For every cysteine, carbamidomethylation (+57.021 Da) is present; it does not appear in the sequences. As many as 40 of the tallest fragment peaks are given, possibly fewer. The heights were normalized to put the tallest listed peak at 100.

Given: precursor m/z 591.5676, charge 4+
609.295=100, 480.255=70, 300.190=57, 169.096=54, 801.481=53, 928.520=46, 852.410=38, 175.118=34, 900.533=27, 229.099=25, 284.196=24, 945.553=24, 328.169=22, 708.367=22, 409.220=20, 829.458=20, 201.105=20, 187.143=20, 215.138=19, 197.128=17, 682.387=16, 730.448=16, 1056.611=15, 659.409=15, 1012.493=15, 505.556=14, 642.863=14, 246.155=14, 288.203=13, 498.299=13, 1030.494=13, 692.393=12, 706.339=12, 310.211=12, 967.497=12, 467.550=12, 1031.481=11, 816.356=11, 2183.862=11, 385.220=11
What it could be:
  LDRLPSFVKPMVQGSVEAYAR, probability 0.99
PTMs: none | Cleavages seen: 15 of 20 | From protein: Light-independent protochlorophyllide reductase subunit B-like C-terminal domain-containing protein (NITMOv2_0340, A0A0K2G743) | Measured neutral mass: 2362.241 Da | Stretches of unproven order: L1-R3, P5-S6, P10-M11, G14-S15
Peak annotations: y1+ (175.118); internal PM-CO (201.105); internal PM (229.099); y2+ (246.155); internal PMV (328.169); b3+ (385.220); y3+ (409.220); y4+ (480.255); b4+ (498.299); y5+ (609.295); b11++ (642.863); b6+ (682.387); b12++ (692.393); y6+ (708.367); b7+ (829.458); y8+ (852.410); a8+ (900.533); b8+ (928.520); b9+ (1056.611)

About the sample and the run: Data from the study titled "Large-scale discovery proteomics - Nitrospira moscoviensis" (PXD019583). Sample source (organism): Nitrospira moscoviensis. Experimental condition: run type: fraction series; strain: M-1; genome: NZ_CP011801.1; material: cells; medium: NOB mineral salts medium with nitrite; setting: membrane bioreactor, steady state; extract: soluble protein fraction, high pH reversed-phase fractionated; fraction: high pH fraction 7. The proteins underwent trypsin digestion. The instrument used was Q Exactive.